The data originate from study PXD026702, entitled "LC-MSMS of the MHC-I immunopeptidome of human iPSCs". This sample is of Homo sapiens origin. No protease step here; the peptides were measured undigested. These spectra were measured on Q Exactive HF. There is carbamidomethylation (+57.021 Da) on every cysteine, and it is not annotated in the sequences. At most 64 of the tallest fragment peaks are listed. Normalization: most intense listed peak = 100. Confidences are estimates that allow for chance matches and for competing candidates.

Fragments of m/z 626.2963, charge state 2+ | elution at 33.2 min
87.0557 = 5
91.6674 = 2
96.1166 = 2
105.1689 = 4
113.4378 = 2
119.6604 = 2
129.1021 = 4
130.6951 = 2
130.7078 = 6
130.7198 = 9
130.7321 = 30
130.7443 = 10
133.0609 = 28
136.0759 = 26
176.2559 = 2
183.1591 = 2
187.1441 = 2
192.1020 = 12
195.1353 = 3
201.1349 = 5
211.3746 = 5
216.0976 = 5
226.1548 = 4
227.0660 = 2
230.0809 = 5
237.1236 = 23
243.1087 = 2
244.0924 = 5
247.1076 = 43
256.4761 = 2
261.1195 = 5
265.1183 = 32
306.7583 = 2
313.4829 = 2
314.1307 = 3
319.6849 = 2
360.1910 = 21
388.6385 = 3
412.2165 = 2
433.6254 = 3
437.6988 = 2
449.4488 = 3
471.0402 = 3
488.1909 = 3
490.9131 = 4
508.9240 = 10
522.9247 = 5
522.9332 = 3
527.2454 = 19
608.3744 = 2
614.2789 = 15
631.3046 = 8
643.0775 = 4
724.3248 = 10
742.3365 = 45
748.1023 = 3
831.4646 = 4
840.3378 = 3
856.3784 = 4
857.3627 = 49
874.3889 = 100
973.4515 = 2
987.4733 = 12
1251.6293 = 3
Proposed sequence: YTIPKDADSQN - fairly confident
Elemental formula: C53H82N14O21
Theoretical neutral mass: 1250.5779 Da
Error: +0.1 ppm
Cleavages seen: 4 of 10
Source protein: Coatomer subunit alpha (COPA, P53621)
Neutral mass: 1250.578 Da
Annotation: {"imm(N)": 87.0557, "y1": 133.0609, "imm(Y)": 136.0759, "SQ internal": 216.0976, "PK internal": 226.1548, "a2": 237.1236, "y2-H2O": 243.1087, "y2-NH3": 244.0924, "b2-H2O": 247.1076, "y2": 261.1195, "b2": 265.1183, "b3-H2O": 360.1910, "PKDA internal": 412.2165, "y8++": 437.6988, "PKDAD internal": 527.2454, "PKDADS internal": 614.2789, "y8-H2O": 856.3784, "y8-NH3": 857.3627, "y8": 874.3889, "y9": 987.4733}